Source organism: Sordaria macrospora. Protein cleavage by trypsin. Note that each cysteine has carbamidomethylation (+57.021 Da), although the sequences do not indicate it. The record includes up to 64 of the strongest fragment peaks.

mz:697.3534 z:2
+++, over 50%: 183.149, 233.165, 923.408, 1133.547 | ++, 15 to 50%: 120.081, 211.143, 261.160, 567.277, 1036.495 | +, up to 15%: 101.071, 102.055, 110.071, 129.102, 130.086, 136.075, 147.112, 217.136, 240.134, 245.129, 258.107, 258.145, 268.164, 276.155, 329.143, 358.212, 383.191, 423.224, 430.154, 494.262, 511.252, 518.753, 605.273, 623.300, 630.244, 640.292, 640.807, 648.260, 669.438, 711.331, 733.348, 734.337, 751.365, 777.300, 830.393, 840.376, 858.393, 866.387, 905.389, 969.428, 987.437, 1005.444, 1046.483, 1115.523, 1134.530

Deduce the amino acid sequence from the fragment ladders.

Taking the precursor at m/z 697.3534 with its charge of 2+, we get a neutral mass of 1392.692 Da.

y ions read from the C-terminal end; the starting point is water plus a proton (19.018):
y1 147.112: +128.094 = K
y2 276.155: +129.043 = E
y3 423.224: +147.069 = F
y4 494.262: +71.038 = A
y5 623.300: +129.038 = E
y6 751.365: +128.065 = Q
y7 866.387: +115.022 = D
y8 923.408: +57.021 = G
y9 1036.495: +113.087 = L/I
y10 1133.547: +97.052 = P
Last y ion to MH+: 260.15 = a gap that could be F + L/I

b series from the N-terminal end, starting value H+ (1.007):
b2 261.160: +260.153 = a gap that could be F + L/I
b3 358.212: +97.052 = P

The steps fix <gap 260.153>PLGDQEAFEK, where a mass stands for residues that they leave open. Each L may be isoleucine.

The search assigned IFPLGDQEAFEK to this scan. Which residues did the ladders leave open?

The gap of 260.153 is IF, calculated 260.152.
Peptide mass: 1392.693 Da (calculated).

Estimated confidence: high, 99%
What each peak is:
- 923.408: y8
- 1133.547: y10
- 183.149: internal PL-CO
- 233.165: a2
- 1036.495: y9
- 120.081: immonium F
- 567.277: y10++
- 211.143: internal PL
- 261.160: b2
- 751.365: y6
- 494.262: y4
- 383.191: internal PLGD
- 147.112: y1
- 129.102: y1-H2O
- 866.387: y7
- 423.224: y3
- 623.300: y5
- 734.337: y6-NH3
- 358.212: b3
- 640.292: internal PLGDQE
- 276.155: y2
- 130.086: y1-NH3
- 217.136: internal FP-CO
- 640.807: y11++
- 258.145: y2-H2O
- 245.129: internal FP
- 268.164: internal PLG
- 733.348: y6-H2O
- 511.252: internal PLGDQ
- 102.055: immonium E
- 430.154: internal GDQE
- 258.107: internal QE
- 329.143: internal QEA
- 518.753: y9++
- 101.071: immonium Q